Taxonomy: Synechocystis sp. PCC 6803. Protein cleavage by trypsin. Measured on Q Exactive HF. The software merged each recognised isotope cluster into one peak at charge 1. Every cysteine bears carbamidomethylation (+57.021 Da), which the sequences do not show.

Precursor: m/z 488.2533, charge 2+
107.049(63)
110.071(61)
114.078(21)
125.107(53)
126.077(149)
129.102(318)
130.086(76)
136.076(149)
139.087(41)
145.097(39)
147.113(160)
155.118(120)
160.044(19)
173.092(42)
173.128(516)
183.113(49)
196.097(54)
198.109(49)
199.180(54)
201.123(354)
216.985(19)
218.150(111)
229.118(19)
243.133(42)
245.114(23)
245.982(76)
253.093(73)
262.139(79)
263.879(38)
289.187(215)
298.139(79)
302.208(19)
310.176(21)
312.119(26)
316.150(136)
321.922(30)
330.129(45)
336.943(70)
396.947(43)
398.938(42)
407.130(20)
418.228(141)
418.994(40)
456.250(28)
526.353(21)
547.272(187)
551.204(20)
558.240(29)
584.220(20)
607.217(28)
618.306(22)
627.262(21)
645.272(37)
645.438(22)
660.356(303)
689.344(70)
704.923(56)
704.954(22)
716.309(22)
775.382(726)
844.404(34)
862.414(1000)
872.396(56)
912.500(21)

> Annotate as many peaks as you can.
y1 = 147.113; y2 = 218.150; y3 = 289.187; y4 = 418.228; y5 = 547.272; y6 = 660.356; y7 = 775.382; y8 = 862.414; b2 = 201.123; b3 = 316.150; y1-H2O = 129.102; y1-NH3 = 130.086; y8-H2O = 844.404; b2-H2O = 183.113; b3-H2O = 298.139; a2 = 173.128; internal-DL = 229.118; internal-LE = 243.133; internal-EEA-H2O = 312.119; internal-EEA = 330.129

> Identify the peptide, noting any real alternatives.
1. LSDLEEAAK [very strong]

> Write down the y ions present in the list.
y1, y2, y3, y4, y5, y6, y7 and y8.